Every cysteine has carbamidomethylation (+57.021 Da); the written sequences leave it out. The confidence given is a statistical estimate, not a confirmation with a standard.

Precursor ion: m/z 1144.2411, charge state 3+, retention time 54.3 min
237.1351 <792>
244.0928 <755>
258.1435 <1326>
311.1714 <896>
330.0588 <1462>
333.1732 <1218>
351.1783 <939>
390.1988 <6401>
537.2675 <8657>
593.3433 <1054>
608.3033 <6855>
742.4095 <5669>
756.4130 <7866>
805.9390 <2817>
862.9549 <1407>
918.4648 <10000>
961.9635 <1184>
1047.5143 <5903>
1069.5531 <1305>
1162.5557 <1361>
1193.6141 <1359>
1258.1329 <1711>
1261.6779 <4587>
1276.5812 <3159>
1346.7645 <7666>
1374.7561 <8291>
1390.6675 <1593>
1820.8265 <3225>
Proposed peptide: GVAFAKRIETGMIHVNDTTINDEPNVAFGGEK, probability 90%
Modifications: none | Mass error: +0.8 ppm | Explained intensity: 86% | Cleavages seen: 13 of 31 | From protein: Benzaldehyde dehydrogenase YfmT (yfmT, O06478) | Location: 421-452 | Precursor neutral mass: 3429.701 Da | Order not shown by the fragments: G1-M12, D17-I20, P24-V26, G30-K32
Assigned peaks:
| m/z | ion |
|---|---|
| 237.1351 | int(HV) |
| 244.0928 | int(GGE) |
| 258.1435 | y2-H2O |
| 311.1714 | int(PNV) |
| 333.1732 | y3 |
| 351.1783 | int(HVN) |
| 390.1988 | y4 |
| 537.2675 | y5 |
| 608.3033 | y6 |
| 756.4130 | b14(2+) |
| 805.9390 | b15(2+) |
| 862.9549 | b16(2+) |
| 918.4648 | y9 |
| 1047.5143 | y10 |
| 1069.5531 | b20-NH3(2+) |
| 1162.5557 | y11 |
| 1261.6779 | b12 |
| 1276.5812 | y12 |
| 1346.7645 | a13 |
| 1374.7561 | b13 |
| 1820.8265 | y17 |

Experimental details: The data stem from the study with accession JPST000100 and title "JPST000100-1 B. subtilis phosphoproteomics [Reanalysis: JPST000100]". Biological source: Bacillus subtilis. The sample: extract: phosphopeptide enrichment. Digestion of the proteins employed trypsin. Analysis was carried out on TripleTOF 5600.